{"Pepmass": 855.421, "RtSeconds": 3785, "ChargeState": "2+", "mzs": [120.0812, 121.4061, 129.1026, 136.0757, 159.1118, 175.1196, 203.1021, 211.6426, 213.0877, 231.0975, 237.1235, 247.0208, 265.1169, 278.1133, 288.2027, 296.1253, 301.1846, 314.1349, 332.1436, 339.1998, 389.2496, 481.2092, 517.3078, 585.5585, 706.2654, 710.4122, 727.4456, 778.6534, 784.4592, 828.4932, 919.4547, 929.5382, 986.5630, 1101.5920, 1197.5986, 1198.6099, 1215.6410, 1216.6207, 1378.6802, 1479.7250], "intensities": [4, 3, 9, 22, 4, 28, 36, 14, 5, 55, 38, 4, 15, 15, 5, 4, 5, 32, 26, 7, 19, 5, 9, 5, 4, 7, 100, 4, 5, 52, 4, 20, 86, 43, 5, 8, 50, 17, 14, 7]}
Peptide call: TETYNDGTTPLQTIR
Reliability: 99%
Mods: none
Molecular formula: C72H116N20O28
Bond coverage: 12 of 14
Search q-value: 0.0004
Measured neutral mass: 1708.827 Da
Residues the ladder does not order: T1-E2, P10-L11
Fragment ions:
136.0757  immonium Y
175.1196  y(1)+
203.1021  a(2)+
213.0877  b(2)-H2O+
231.0975  b(2)+
237.1235  internal-TY-CO
265.1169  internal-TY
278.1133  internal-YN
288.2027  y(2)+
314.1349  b(3)-H2O+
332.1436  b(3)+
339.1998  internal-PLQ
389.2496  y(3)+
517.3078  y(4)+
706.2654  b(6)-H2O+
710.4122  y(6)-NH3+
727.4456  y(6)+
828.4932  y(7)+
929.5382  y(8)+
986.5630  y(9)+
1101.5920  y(10)+
1198.6099  y(11)-NH3+
1215.6410  y(11)+
1378.6802  y(12)+
1479.7250  y(13)+

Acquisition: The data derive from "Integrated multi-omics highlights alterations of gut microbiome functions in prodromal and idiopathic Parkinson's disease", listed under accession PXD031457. Sample conditions: organism: human gut metagenome; material: feces. Digest: trypsin. The spectra were recorded on Q Exactive HF.